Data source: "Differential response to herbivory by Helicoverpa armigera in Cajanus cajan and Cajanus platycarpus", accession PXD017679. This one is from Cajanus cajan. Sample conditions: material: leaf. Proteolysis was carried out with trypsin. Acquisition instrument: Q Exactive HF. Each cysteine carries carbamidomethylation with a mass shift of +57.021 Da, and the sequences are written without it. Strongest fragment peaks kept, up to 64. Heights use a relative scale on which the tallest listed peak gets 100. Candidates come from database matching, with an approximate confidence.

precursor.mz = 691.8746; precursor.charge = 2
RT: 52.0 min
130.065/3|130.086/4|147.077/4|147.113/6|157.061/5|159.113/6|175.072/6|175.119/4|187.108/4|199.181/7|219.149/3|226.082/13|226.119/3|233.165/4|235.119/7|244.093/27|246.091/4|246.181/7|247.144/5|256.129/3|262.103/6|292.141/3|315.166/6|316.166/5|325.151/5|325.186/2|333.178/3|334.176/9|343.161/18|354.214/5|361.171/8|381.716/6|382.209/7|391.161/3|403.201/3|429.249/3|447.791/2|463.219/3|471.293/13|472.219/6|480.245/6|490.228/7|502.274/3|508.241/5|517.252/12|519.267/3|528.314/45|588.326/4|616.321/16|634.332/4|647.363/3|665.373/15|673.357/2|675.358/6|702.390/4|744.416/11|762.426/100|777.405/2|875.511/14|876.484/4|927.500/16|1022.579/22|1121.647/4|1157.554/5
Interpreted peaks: 147.113 is y1; 246.181 is y2; 471.293 is y5; 528.314 is y6; 665.373 is y7; 762.426 is y8; 381.716 is y8^2; 875.511 is y9; 1022.579 is y10; 1121.647 is y11; 175.072 is b2; 262.103 is b3; 361.171 is b4; 508.241 is b5; 130.086 is y1-NH3; 157.061 is b2-H2O; 244.093 is b3-H2O; 343.161 is b4-H2O; 490.228 is b5-H2O; 147.077 is a2; 333.178 is a4; 480.245 is a5; 159.113 is internal-SV-CO; 187.108 is internal-SV; 219.149 is internal-VF-CO; 226.119 is internal-PGA; 235.119 is internal-PH; 247.144 is internal-VF; 292.141 is internal-PHG; 316.166 is internal-SVF-H2O; 325.186 is internal-PGAV; 334.176 is internal-SVF; 517.252 is internal-PHGPGA
Candidate peptides: {"SSSVFIPHGPGAVK": "very high, 99%"}
Mods: none; Molecular formula: C63H99N17O18; Monoisotopic mass: 1381.7354 Da; Precursor mass error: -0.5 ppm; Source protein: Protein PPLZ12 (KK1_028399, A0A151S565); Measured neutral mass: 1381.735 Da; Residues the ladder does not order: P10-A12